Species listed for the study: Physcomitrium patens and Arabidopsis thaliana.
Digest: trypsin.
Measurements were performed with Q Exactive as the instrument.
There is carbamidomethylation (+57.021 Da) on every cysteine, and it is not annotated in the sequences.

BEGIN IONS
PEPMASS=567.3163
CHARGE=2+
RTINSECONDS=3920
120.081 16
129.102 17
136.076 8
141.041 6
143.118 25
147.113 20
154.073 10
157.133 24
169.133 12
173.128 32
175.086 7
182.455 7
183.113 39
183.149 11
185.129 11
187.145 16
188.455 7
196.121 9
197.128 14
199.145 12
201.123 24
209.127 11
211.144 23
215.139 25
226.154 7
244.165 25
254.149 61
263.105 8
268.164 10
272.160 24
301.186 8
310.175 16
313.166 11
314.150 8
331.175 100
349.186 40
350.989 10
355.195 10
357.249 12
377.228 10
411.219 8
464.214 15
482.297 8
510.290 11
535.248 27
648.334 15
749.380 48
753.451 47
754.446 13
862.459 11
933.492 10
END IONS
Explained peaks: 129.10 (y1-18), 147.11 (y1), 157.13 (AI-28 internal), 173.13 (a2), 183.11 (b2-18), 185.13 (AI internal), 187.15 (IT-28 internal), 197.13 (IT-18 internal), 201.12 (b2), 215.14 (IT internal), 244.17 (a3), 254.15 (b3-18), 272.16 (b3), 331.18 (y2-18), 349.19 (y2), 464.21 (y3), 535.25 (y4), 648.33 (y5), 749.38 (y6), 862.46 (y7), 933.49 (y8)
First choice: LSAITIADW[Oxidation]K (very likely)
Molecular formula: C52H84N12O16
Calculated mass: 1132.6128 Da
Explained intensity: 62%
Bond coverage: 8 of 9
Stretches of unproven order: L1-S2